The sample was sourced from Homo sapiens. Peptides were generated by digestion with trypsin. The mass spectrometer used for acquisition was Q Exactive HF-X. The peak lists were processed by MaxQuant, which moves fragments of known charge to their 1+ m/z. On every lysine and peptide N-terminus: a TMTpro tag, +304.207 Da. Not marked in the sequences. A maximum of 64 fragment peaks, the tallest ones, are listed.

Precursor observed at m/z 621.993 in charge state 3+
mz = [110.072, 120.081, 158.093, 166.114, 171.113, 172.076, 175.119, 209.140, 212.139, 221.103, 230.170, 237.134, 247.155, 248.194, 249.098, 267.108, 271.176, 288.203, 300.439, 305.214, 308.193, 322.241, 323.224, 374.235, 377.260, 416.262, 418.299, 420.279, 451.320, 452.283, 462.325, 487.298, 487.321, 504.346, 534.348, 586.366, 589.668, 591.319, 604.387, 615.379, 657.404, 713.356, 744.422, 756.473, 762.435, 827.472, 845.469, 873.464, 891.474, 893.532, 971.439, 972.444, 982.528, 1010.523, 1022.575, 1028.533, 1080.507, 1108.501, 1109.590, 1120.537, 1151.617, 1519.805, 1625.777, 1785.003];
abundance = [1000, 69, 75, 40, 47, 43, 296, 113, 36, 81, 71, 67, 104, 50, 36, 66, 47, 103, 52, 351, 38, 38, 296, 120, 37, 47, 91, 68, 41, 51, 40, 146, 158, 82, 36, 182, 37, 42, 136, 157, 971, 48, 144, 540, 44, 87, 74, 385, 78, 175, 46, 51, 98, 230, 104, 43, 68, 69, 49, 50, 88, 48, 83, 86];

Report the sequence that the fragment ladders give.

The neutral mass is 1862.957 Da for the 3+ precursor at m/z 621.993.

With water plus a proton (19.018) as the starting point, the y ladder from the C-terminus reads:
y1 175.119: +156.101 = R
y2 288.203: +113.084 = L/I
y3 416.262: +128.059 = Q
y4 487.298: +71.036 = A
y5 586.366: +99.068 = V
y6 657.404: +71.038 = A
y7 756.473: +99.069 = V
y8 893.532: +137.059 = H
y9 1022.575: +129.043 = E
y10 1151.617: +129.042 = E
Beyond the last y ion, up to the whole peptide (MH+): 712.35 = residues not identified by this step

b series, read from the N-terminus, starting from a proton (1.007):
b 713.356: +712.349 = residues not identified by this step
b 971.439: +258.083 = perhaps E + E
b 1108.501: +137.062 = H

Result: [712.349 Da]EEHVAVAQLR, incomplete where a mass is shown. Read L as L or I.

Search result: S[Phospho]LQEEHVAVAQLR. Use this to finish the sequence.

- [TMTpro]-S[Phospho]LQ: calculated 712.348, observed 712.349
The peptide's calculated mass is 1862.958 Da.

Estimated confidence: near certain
Explained peaks: immonium H 110.072 | y1-17 158.093 | internal VA 171.113 | y1 175.119 | internal HV-28 209.140 | internal HV 237.134 | internal EH-18 249.098 | internal EH 267.108 | y2-17 271.176 | y2 288.203 | cleaved tag 305.214 | y3 416.262 | y4 487.298 | b2-98 487.321 | y5 586.366 | b3-98 615.379 | y6 657.404 | b3 713.356 | b4-98 744.422 | y7 756.473 | b5-98 873.464 | y8 893.532 | b5 971.439 | b5 isotope 972.444 | b6-98 1010.523 | y9 1022.575 | a6 1080.507 | b6 1108.501 | b7-98 1109.590 | y10 1151.617